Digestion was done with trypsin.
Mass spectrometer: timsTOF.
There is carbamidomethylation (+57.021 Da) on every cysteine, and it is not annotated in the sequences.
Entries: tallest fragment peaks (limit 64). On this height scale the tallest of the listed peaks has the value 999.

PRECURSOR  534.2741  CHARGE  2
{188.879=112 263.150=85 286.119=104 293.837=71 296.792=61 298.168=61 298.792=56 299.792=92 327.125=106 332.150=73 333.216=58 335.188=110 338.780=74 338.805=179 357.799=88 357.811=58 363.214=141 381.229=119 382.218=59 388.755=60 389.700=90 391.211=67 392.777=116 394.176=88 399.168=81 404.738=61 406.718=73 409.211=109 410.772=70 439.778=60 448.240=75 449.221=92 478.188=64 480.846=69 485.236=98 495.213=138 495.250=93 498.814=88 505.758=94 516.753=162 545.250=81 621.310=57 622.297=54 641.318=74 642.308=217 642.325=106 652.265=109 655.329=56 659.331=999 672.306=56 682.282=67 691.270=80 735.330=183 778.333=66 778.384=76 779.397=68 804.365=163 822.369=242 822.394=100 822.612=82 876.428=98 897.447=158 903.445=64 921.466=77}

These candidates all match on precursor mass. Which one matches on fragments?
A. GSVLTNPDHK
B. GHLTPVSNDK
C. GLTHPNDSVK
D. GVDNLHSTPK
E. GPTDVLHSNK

C (GLTHPNDSVK). Matched b and y ions by option: 1 for A, 3 for B, 9 for C, 1 for D and 2 for E.

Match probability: 0.99
Annotated peaks:
327.125 internal-PND
333.216 y3
389.700 y7-H2O(2+)
391.211 b4-H2O
409.211 b4
448.240 y4
449.221 y8(2+)
505.758 y9(2+)
545.250 y5-NH3
641.318 y6-H2O
642.308 y6-NH3
659.331 y6
735.330 b7
778.384 y7-H2O
804.365 b8-H2O
822.369 b8
897.447 y8
903.445 b9-H2O